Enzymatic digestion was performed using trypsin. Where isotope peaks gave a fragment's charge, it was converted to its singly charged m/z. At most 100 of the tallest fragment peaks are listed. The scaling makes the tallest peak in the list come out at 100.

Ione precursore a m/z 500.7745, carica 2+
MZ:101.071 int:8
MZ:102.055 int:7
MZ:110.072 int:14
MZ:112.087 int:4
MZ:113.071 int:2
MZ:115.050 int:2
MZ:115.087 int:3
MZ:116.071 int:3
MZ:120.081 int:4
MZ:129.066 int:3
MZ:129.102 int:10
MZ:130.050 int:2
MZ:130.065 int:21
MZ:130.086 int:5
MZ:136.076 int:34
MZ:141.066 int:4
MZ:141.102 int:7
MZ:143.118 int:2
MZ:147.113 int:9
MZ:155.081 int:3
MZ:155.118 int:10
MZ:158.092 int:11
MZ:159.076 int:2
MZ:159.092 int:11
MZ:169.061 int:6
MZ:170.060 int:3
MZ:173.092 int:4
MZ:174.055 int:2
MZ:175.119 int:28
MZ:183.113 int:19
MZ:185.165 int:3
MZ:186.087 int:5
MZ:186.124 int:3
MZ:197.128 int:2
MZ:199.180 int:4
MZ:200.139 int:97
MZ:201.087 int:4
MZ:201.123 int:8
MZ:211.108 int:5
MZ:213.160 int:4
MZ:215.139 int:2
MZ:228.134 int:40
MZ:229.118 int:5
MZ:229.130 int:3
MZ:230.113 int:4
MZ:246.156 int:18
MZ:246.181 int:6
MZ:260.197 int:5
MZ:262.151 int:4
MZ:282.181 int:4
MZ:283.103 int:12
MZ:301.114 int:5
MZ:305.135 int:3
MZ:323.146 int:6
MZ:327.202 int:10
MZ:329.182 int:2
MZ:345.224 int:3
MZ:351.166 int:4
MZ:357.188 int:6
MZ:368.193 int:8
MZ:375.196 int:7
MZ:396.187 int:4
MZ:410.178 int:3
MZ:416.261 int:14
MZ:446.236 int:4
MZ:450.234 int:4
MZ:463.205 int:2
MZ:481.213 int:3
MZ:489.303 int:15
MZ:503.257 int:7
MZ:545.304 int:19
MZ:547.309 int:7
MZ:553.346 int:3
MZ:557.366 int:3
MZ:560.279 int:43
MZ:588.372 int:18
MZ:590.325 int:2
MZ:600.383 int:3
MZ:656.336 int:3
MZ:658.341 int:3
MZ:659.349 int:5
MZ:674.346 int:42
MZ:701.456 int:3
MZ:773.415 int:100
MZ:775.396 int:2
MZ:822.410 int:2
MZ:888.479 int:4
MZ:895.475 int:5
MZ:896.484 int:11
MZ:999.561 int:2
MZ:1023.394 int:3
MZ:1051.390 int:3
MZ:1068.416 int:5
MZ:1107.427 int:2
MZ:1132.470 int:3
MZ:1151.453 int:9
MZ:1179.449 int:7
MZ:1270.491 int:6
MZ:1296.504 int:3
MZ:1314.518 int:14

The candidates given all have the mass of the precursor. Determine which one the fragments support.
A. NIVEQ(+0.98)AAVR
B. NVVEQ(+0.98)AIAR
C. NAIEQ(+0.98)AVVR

A. Matched b and y ions by option: 8 for A, 2 for B and 2 for C.

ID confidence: very likely
Next best: NIVEQ(+0.98)AVAR - long shot
Marked peaks, taking the likeliest candidate: 102.055: immonium E; 112.087: immonium R-NH3; 158.092: y1-NH3; 175.119: y1; 200.139: a2; 211.108: b2-NH3; 228.134: b2; 327.202: b3; 345.224: y3; 416.261: y4; 545.304: y5; 674.346: y6; 773.415: y7